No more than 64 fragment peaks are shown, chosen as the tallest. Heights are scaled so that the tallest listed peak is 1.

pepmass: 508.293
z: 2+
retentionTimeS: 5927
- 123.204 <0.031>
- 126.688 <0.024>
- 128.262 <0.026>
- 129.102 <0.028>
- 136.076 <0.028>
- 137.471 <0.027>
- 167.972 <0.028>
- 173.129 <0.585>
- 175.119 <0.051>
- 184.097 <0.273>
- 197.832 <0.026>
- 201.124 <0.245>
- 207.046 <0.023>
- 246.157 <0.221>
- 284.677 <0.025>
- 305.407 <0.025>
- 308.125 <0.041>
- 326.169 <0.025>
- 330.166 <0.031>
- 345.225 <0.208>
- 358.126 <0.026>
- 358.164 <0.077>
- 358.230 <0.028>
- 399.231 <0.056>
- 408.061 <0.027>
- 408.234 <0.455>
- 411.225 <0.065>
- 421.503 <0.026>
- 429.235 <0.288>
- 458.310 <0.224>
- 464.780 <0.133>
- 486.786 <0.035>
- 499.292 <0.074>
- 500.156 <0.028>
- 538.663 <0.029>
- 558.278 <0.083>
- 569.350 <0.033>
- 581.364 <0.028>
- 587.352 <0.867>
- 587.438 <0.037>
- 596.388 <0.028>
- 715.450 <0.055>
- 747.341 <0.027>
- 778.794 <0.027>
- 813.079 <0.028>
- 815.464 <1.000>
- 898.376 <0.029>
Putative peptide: SLK(+100.02)ELVAR
Estimated confidence: 90%
Modified residues: succinylation on K3; Chemical formula: C44H78N12O15; Calculated monoisotopic mass: 1014.5710 Da; Matched intensity: 81%; Bond coverage: 7 of 7; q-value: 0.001; Residues the ladder does not order: none
Peak identities: y6 815.464, y5 587.352, a2 173.129, y6(2+) 408.234, b3 429.235, b2 201.124, y4 458.310, y2 246.157, y3 345.225, y7(2+) 464.780, b4 558.278, K(+100.02)E internal 358.164, precursor-18(2+) 499.292, b3-18 411.225, y6-18(2+) 399.231, y1 175.119, K(+100.02)E-28 internal 330.166

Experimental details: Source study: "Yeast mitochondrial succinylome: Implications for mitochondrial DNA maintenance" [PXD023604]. Sampled organism(s): Saccharomyces cerevisiae. Sample conditions: material: mitochondria (mitoplasts); genotype: wild type; extract: anti-succinyllysine enrichment. Digest: trypsin. The peptide ions were fragmented by HCD; the mass spectrometer was LTQ Orbitrap Elite.